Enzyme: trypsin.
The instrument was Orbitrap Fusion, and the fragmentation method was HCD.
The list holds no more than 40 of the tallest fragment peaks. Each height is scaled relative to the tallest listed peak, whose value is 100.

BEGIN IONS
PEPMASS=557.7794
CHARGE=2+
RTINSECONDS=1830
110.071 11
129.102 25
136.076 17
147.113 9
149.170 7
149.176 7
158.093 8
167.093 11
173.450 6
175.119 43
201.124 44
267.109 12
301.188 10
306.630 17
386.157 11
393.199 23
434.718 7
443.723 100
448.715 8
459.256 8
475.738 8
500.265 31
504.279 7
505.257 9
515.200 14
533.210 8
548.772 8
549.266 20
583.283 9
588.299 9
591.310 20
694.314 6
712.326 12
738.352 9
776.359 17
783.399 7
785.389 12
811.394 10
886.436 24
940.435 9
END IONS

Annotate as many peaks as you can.
y1	175.12
y4	504.28
y5	591.31
y6	785.39
y6^2+	393.20
y7	886.44
y7^2+	443.72
y8^2+	500.27
b6	712.33
b7	811.39
b8	940.44
y1-NH3	158.09
y7-H2O^2+	434.72
b6-H2O	694.31
a2	201.12
a7	783.40
p-H2O^2+	548.77
p-NH3^2+	549.27
Imm-H	110.07

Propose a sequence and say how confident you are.
#1 DITH[Carbamidomethyl]STVER	0.90

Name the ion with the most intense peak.
For m/z 443.723, the assignment is y7^2+: the last 7 residues (THSTVER), charge 2+.

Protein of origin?
Lysine 5,6-aminomutase alpha subunit (FN1863, Q8RHX7), residues 121 to 129.

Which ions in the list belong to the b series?
b6, b7 and b8.